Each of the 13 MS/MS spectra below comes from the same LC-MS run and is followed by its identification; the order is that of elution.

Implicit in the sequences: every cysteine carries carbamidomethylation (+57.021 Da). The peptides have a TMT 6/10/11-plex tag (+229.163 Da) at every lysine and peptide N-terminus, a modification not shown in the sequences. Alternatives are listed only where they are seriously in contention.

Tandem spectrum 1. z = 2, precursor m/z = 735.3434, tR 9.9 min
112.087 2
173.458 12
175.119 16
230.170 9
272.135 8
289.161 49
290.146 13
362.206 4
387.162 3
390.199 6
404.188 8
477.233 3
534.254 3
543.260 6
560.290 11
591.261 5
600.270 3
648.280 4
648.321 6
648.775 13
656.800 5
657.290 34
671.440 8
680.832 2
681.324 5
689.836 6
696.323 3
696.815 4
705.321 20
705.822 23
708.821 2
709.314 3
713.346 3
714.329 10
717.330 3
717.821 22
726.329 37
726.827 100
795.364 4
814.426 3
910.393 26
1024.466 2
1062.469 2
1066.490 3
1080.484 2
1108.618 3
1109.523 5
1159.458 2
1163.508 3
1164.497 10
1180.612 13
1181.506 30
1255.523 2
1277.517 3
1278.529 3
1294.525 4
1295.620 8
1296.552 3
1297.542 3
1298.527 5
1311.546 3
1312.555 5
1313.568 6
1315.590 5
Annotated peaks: {"y1 +R": 175.119, "y2 +N": 289.161, "y3 +D": 404.188, "y4 +R": 560.290, "y9": 1080.484, "b1 +C": 390.199, "b2 +S": 477.233, "b3 +G": 534.254, "b4 +F": 681.324, "b5 +N": 795.364, "b6 +D": 910.393, "b7 +R": 1066.490, "b8 +D": 1181.506, "b8^2": 591.261, "b9^2 +N": 648.280, "y2-NH3": 272.135, "y3-NH3": 387.162, "y4-NH3": 543.260, "y9-H2O": 1062.469, "b8-H2O": 1163.508, "b8-NH3": 1164.497, "b9-NH3": 1278.529, "a1": 362.206, "prec-H2O^2": 726.329, "prec-NH3^2": 726.827, "imm. R-NH3": 112.087, "intact tag": 230.170}
Best match: CSGFNDRDNR (prob. 99%)
Bonds covered: 9 of 9

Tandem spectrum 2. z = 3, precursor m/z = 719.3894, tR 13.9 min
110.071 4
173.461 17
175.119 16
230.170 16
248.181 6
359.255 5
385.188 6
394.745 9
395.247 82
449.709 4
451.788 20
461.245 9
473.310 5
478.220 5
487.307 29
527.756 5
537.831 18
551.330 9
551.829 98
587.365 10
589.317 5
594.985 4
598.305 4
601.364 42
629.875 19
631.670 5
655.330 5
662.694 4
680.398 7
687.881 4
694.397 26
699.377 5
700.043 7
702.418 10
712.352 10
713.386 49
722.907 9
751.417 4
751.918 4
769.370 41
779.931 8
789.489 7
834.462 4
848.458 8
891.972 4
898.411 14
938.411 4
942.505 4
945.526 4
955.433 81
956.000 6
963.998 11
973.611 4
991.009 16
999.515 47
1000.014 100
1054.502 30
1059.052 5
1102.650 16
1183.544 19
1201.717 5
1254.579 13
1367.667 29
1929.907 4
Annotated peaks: {"y1 +R": 175.119, "y4 +SQA": 461.245, "y5 +H": 598.305, "y6 +G": 655.330, "y7 +G": 712.352, "y8 +G": 769.370, "y8^2": 385.188, "y9 +E": 898.411, "y9^2": 449.709, "y10 +G": 955.433, "y10^2": 478.220, "y11 +V": 1054.502, "y11^2": 527.756, "y12 +E": 1183.544, "y13 +A": 1254.579, "y14 +L": 1367.667, "b3 +SKD": 789.489, "b3^2": 395.247, "b4^2 +L": 451.788, "b5 +A": 973.611, "b5^2": 487.307, "b6 +E": 1102.650, "b6^2": 551.829, "b7 +V": 1201.717, "b7^2": 601.364, "b8^2 +G": 629.875, "b9^2 +E": 694.397, "b10^2 +G": 722.907, "b11^2 +G": 751.417, "b12^2 +G": 779.931, "b13^2 +H": 848.458, "b14^2 +S": 891.972, "b15^2 +Q": 956.000, "y10-NH3": 938.411, "prec-H2O^3": 713.386, "imm. H": 110.071, "intact tag": 230.170, "b11^2 isotope": 751.918}
Best match: SKDLAEVGEGGGHSQAR (prob. 99%)
Bonds covered: 14 of 16

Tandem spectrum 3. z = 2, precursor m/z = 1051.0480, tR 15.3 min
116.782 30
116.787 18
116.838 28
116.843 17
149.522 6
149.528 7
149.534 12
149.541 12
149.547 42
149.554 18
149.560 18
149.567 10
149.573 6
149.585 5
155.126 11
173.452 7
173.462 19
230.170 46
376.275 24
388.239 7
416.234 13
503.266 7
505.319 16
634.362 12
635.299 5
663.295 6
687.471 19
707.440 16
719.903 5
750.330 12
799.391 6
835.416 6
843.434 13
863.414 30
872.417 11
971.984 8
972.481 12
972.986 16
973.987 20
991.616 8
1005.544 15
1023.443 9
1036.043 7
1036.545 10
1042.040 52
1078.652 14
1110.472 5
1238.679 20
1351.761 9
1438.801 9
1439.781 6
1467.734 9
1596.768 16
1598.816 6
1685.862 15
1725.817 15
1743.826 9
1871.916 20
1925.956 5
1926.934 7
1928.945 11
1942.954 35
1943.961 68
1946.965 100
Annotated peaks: {"y1 +K": 376.275, "y2 +E": 505.319, "y3 +E": 634.362, "y4 +K": 991.616, "y5 +S": 1078.652, "y6 +C": 1238.679, "y7 +L": 1351.761, "y8 +S": 1438.801, "y8^2": 719.903, "y9 +C": 1598.816, "y10 +S": 1685.862, "y10^2": 843.434, "b2 +GE": 416.234, "b3 +S": 503.266, "b4 +C": 663.295, "b5 +S": 750.330, "b6 +L": 863.414, "b7 +C": 1023.443, "b8 +S": 1110.472, "b9 +K": 1467.734, "b10 +E": 1596.768, "b11 +E": 1725.817, "a2": 388.239, "a4": 635.299, "a6": 835.416, "prec-H2O^2": 1042.040, "intact tag": 230.170}
Best match: GESCSLCSKEEK (prob. 99%)
Bonds covered: 10 of 11

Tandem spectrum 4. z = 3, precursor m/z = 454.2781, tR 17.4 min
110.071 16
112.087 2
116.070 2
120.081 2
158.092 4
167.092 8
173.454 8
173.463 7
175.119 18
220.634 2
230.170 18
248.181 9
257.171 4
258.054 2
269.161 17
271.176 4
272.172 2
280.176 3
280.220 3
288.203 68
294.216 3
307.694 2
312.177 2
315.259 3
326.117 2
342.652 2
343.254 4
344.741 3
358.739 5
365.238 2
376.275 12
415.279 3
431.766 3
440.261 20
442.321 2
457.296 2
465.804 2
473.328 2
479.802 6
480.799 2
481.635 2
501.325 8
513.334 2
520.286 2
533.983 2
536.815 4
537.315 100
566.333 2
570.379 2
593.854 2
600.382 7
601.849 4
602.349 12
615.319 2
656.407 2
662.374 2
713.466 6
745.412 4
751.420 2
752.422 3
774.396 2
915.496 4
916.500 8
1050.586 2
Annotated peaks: {"y1 +R": 175.119, "y2 +L": 288.203, "y6": 774.396, "b1^2 +K": 294.216, "b2^2 +E": 358.739, "b3^2 +I": 415.279, "b4^2 +E": 479.802, "b5^2 +D": 537.315, "b6^2 +L": 593.854, "y1-NH3": 158.092, "y2-NH3": 271.176, "imm. R-NH3": 112.087, "intact tag": 230.170}
Best match: KEIEDLR (prob. 85%) / KEIEDIR (prob. 15%)
Bonds covered: 6 of 6

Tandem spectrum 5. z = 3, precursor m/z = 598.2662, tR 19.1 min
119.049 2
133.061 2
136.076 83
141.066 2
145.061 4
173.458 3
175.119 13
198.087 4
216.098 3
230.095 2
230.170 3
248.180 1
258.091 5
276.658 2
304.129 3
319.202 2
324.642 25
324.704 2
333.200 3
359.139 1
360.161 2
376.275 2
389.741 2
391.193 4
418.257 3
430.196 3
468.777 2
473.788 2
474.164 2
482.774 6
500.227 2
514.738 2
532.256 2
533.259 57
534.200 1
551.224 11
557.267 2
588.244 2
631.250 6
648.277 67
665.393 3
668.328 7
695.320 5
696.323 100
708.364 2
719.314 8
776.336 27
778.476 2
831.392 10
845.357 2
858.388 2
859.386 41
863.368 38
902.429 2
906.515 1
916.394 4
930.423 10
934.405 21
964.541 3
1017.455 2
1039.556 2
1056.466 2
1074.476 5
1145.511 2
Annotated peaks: {"y1 +R": 175.119, "y3 +TD": 391.193, "y4 +C": 551.224, "y5 +P": 648.277, "y5^2": 324.642, "y6 +A": 719.314, "y6^2": 360.161, "y7 +G": 776.336, "y8 +S": 863.368, "y9 +A": 934.405, "b3 +GMD": 533.259, "b4 +Y": 696.323, "b5 +Y": 859.386, "b6 +A": 930.423, "b7 +S": 1017.455, "b8 +G": 1074.476, "b9 +A": 1145.511, "y4-NH3": 534.200, "y5-NH3": 631.250, "y8-H2O": 845.357, "y9-H2O": 916.394, "b8-H2O": 1056.466, "a4": 668.328, "a5": 831.392, "a6": 902.429, "SG internal": 145.061, "ASG-H2O internal": 198.087, "ASG internal": 216.098, "PC-CO internal": 230.095, "PC internal": 258.091, "PCT internal": 359.139, "PCTD internal": 474.164, "imm. Y": 136.076, "intact tag": 230.170}
Best match: GMDYYASGAPCTDR (prob. 99%)
Bonds covered: 10 of 13

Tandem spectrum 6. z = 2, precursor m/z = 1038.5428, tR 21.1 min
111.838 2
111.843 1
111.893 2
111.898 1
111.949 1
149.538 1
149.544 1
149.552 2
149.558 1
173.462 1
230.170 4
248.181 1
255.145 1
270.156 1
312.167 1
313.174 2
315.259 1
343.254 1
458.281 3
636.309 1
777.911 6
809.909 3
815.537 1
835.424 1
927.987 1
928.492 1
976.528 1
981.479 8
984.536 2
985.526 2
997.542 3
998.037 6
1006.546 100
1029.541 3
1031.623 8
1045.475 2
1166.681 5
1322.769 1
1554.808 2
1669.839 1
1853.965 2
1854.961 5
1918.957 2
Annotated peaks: {"y6": 636.309, "y9 +YM[+15.9949]V": 1045.475, "y12^2 +KTD": 809.909, "b1 +I": 343.254, "b2 +D": 458.281, "b3 +K": 815.537, "b5 +TD": 1031.623, "y2-NH3": 255.145, "y3-NH3": 312.167, "y9-CH4SO": 981.479, "y12-CH4SO": 1554.808, "y12-CH4SO^2": 777.911, "y13-CH4SO": 1669.839, "a1": 315.259, "prec-CH4SO^2": 1006.546, "prec-H2O^2": 1029.541, "intact tag": 230.170}
Best match: IDKTDYM[+15.9949]VGSYGPR (prob. 90%)
Bonds covered: 5 of 13

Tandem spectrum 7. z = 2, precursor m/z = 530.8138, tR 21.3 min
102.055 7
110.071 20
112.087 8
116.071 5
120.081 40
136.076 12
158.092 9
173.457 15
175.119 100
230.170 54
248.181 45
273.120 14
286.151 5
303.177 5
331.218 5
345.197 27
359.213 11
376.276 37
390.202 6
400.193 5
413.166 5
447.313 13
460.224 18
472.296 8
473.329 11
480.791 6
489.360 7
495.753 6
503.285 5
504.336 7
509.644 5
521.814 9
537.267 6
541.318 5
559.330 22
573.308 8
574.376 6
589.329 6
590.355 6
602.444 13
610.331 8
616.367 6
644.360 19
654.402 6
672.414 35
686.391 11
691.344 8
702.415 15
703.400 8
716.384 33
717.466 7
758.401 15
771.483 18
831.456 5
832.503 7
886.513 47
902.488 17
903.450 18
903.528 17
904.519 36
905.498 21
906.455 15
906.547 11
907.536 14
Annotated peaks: {"y1 +R": 175.119, "y5": 589.329, "y6 +L": 702.415, "b1 +E": 359.213, "b2 +L": 472.296, "b3 +S": 559.330, "b4 +L": 672.414, "b5 +V": 771.483, "b6 +D": 886.513, "y1-NH3": 158.092, "y2-NH3": 273.120, "b3-H2O": 541.318, "b4-H2O": 654.402, "a1": 331.218, "prec-H2O^2": 521.814, "imm. E": 102.055, "imm. R-NH3": 112.087, "intact tag": 230.170}
Best match: ELSLVDR (prob. 99%)
Bonds covered: 6 of 6

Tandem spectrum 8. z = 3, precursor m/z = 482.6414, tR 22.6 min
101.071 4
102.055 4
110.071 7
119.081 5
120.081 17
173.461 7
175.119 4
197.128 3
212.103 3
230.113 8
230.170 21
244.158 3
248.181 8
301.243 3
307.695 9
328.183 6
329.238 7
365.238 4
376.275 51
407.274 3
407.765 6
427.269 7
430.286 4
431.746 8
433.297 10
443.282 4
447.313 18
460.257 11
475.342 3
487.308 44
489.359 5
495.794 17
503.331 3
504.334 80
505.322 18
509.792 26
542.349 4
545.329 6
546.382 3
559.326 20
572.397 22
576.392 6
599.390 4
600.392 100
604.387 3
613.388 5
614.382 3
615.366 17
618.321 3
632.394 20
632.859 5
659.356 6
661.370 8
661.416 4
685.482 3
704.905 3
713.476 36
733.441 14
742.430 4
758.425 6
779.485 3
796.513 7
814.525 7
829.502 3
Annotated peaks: {"y1 +K": 376.275, "y2 +A": 447.313, "y3 +G": 504.334, "y4 +Q": 632.394, "y5 +T": 733.441, "b1 +V": 329.238, "b2 +T": 430.286, "b3 +G": 487.308, "b4 +I": 600.392, "b5 +I": 713.476, "b6 +T": 814.525, "y3-NH3^2": 244.158, "y4-H2O": 614.382, "y4-NH3": 615.366, "y6-NH3": 829.502, "b6-H2O": 796.513, "a1": 301.243, "a4": 572.397, "a5": 685.482, "TQ-H2O internal": 212.103, "TQ internal": 230.113, "imm. Q": 101.071, "intact tag": 230.170}
Best match: VTGIITQGAK (prob. 99%)
Bonds covered: 9 of 9
Probably co-isolated: NVVAECLGK, charge 3, m/z 483.28; its peaks: y2 433.297, b2 443.282, b3 542.349, y3 546.382, b4 613.388, b5 742.430

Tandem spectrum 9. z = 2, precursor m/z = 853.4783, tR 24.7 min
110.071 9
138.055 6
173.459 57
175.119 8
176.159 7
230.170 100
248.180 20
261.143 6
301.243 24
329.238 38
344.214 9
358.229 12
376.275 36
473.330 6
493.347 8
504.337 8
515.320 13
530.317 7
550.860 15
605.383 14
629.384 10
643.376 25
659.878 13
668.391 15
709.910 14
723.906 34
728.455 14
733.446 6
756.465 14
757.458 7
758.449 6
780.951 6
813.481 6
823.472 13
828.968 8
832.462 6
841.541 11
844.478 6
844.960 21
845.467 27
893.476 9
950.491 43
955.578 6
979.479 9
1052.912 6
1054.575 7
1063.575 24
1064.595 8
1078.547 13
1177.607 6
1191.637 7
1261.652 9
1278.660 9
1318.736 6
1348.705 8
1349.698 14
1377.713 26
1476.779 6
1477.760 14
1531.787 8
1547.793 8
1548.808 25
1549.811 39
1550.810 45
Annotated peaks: {"y1 +K": 376.275, "y2 +Q": 504.337, "y3 +T": 605.383, "y4 +Q": 733.446, "y5 +C": 893.476, "y6 +G": 950.491, "y7 +I": 1063.575, "y8 +Q": 1191.637, "y9 +W": 1377.713, "b1 +V": 329.238, "b2 +W": 515.320, "b3 +Q": 643.376, "b4 +I": 756.465, "b5 +G": 813.481, "a1": 301.243, "prec-H2O^2": 844.478, "prec-NH3^2": 844.960, "intact tag": 230.170, "prec-NH3^2 isotope": 845.467}
Best match: VWQIGCQTQK (prob. 99%)
Bonds covered: 9 of 9

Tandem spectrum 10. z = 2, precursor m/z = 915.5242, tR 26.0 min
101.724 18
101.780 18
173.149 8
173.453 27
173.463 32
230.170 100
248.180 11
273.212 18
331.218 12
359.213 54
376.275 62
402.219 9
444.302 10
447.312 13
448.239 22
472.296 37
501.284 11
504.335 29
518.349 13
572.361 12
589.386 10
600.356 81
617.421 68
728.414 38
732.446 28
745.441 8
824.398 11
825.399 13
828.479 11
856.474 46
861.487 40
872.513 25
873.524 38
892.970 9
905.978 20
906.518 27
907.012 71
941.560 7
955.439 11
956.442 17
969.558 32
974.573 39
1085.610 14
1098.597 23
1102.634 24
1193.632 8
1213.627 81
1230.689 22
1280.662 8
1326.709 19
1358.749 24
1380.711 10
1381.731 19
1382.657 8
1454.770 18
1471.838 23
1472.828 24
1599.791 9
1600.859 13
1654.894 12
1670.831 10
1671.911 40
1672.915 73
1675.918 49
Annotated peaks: {"y1 +K": 376.275, "y2 +Q": 504.335, "y3 +L": 617.421, "y4 +D": 732.446, "y5 +E": 861.487, "y6 +I": 974.573, "y7 +Q": 1102.634, "y8 +Q": 1230.689, "y9 +Q": 1358.749, "y10 +L": 1471.838, "b1 +E": 359.213, "b2 +L": 472.296, "b3 +Q": 600.356, "b4 +Q": 728.414, "b5 +Q": 856.474, "b6 +I": 969.558, "b7 +E": 1098.597, "b8 +D": 1213.627, "b9 +L": 1326.709, "b10 +Q": 1454.770, "y7-NH3": 1085.610, "a1": 331.218, "a2": 444.302, "a3": 572.361, "a5": 828.479, "a6": 941.560, "prec-H2O^2": 906.518, "prec-NH3^2": 907.012, "intact tag": 230.170, "y10 isotope": 1472.828}
Best match: ELQQQIEDLQK (prob. 99%)
Bonds covered: 10 of 10

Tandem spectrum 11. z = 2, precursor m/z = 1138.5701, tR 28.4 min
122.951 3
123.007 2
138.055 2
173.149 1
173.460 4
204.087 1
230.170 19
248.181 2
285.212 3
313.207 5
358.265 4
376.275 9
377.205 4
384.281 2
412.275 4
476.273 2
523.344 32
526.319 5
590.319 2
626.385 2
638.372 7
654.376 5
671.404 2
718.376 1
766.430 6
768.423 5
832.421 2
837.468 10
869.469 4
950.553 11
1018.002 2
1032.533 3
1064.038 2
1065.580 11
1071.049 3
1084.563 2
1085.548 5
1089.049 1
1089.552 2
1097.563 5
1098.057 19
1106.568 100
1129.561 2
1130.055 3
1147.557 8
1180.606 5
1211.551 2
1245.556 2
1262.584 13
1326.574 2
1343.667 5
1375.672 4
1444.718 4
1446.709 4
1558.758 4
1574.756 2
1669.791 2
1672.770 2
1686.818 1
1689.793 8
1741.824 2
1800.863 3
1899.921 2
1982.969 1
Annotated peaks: {"y1 +K": 376.275, "y2 +F": 523.344, "y3 +D": 638.372, "y4 +Q": 766.430, "y5 +A": 837.468, "y6 +I": 950.553, "y7 +D": 1065.580, "y8 +D": 1180.606, "y9 +Y": 1343.667, "y10 +T": 1444.718, "y11 +N": 1558.758, "y12 +Q": 1686.818, "y13 +N": 1800.863, "y14 +V": 1899.921, "b1 +M[+15.9949]": 377.205, "b2 +V": 476.273, "b3 +N": 590.319, "b4 +Q": 718.376, "b5 +N": 832.421, "b8 +TYD": 1211.551, "b9 +D": 1326.574, "y1-H2O": 358.265, "y12-NH3": 1669.791, "b2-CH4SO": 412.275, "b3-CH4SO": 526.319, "b4-CH4SO": 654.376, "b5-CH4SO": 768.423, "b6-CH4SO": 869.469, "b7-CH4SO": 1032.533, "b8-CH4SO": 1147.557, "b9-CH4SO": 1262.584, "b10-CH4SO": 1375.672, "b11-CH4SO": 1446.709, "b12-CH4SO": 1574.756, "b13-CH4SO": 1689.793, "prec-CH4SO^2": 1106.568, "prec-H2O^2": 1129.561, "prec-NH3^2": 1130.055, "intact tag": 230.170}
Best match: M[+15.9949]VNQNTYDDIAQDFK (prob. 99%)
Bonds covered: 14 of 14

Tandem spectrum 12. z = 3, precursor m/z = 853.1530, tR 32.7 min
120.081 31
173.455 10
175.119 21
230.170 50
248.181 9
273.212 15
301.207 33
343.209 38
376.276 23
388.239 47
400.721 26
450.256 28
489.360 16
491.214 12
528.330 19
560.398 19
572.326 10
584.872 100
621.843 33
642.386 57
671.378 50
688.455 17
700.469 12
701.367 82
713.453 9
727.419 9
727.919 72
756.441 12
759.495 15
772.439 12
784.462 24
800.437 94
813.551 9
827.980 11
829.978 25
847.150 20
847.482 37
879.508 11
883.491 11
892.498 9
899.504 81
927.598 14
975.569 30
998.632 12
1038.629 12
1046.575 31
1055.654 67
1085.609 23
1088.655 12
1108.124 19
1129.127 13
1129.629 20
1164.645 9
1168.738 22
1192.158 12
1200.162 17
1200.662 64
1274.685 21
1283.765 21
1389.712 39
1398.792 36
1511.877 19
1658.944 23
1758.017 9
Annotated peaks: {"y1 +R": 175.119, "y3 +PA": 343.209, "y4 +K": 700.469, "y5 +L": 813.551, "y6 +N": 927.598, "y7 +A": 998.632, "y8 +G": 1055.654, "y8^2": 528.330, "y9 +I": 1168.738, "y9^2": 584.872, "y10 +D": 1283.765, "y10^2": 642.386, "y11 +D": 1398.792, "y12 +L": 1511.877, "y12^2": 756.441, "y13 +F": 1658.944, "y13^2": 829.978, "y14 +V": 1758.017, "y14^2": 879.508, "y18^2": 1085.609, "y19^2 +S": 1129.127, "b1 +A": 301.207, "b2 +S": 388.239, "b4 +PS": 572.326, "b5 +E": 701.367, "b6 +V": 800.437, "b7 +V": 899.504, "b8 +F": 1046.575, "b10 +LD": 1274.685, "b11 +D": 1389.712, "b17^2": 1108.124, "b19^2 +PA": 1192.158, "y8-NH3": 1038.629, "a1": 273.212, "a6": 772.439, "prec-H2O^3": 847.150, "prec-NH3^3": 847.482, "FLDD internal": 491.214, "imm. F": 120.081, "intact tag": 230.170, "y19^2 isotope": 1129.629}
Best match: ASPSEVVFLDDIGANLKPAR (prob. 99%)
Bonds covered: 17 of 19

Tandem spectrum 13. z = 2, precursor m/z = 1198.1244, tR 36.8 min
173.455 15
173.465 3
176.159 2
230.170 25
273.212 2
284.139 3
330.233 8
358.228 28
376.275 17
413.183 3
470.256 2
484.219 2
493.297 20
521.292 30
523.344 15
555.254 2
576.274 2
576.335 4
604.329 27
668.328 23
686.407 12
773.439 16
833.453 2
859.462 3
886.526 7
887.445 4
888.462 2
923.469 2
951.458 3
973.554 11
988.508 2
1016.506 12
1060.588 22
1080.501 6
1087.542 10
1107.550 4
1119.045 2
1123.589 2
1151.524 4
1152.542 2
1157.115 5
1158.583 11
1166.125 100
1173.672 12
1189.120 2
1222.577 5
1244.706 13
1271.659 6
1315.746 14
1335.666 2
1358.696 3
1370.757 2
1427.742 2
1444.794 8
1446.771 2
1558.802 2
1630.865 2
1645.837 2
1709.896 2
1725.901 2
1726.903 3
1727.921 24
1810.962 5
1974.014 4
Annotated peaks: {"y1 +K": 376.275, "y2 +F": 523.344, "y3 +Y": 686.407, "y4 +S": 773.439, "y5 +L": 886.526, "y6 +S": 973.554, "y7 +S": 1060.588, "y8 +L": 1173.672, "y9 +A": 1244.706, "y10 +A": 1315.746, "y11 +E": 1444.794, "y12 +W": 1630.865, "y13 +P": 1727.921, "b1 +Q": 358.228, "b2 +Y": 521.292, "b3 +M[+15.9949]": 668.328, "b5 +PW": 951.458, "b6 +E": 1080.501, "b8 +AA": 1222.577, "b9 +L": 1335.666, "y13-H2O": 1709.896, "y14-CH4SO": 1810.962, "y15-CH4SO": 1974.014, "b3-CH4SO": 604.329, "b6-CH4SO": 1016.506, "b7-CH4SO": 1087.542, "b8-CH4SO": 1158.583, "b9-CH4SO": 1271.659, "b10-CH4SO": 1358.696, "b12-CH4SO": 1558.802, "b13-CH4SO": 1645.837, "a1": 330.233, "a2": 493.297, "a5": 923.469, "prec-CH4SO^2": 1166.125, "prec-H2O^2": 1189.120, "PW internal": 284.139, "PWE internal": 413.183, "PWEA internal": 484.219, "PWEAA internal": 555.254, "intact tag": 230.170}
Best match: QYM[+15.9949]PWEAALSSLSYFK (prob. 99%)
Bonds covered: 15 of 15

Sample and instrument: organism=Homo sapiens. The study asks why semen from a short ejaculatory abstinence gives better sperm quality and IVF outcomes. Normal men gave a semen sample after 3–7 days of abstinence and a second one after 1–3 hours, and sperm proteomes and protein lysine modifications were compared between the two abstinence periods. The digestion used trypsin. Precursors were fragmented using HCD; instrument: Orbitrap Fusion.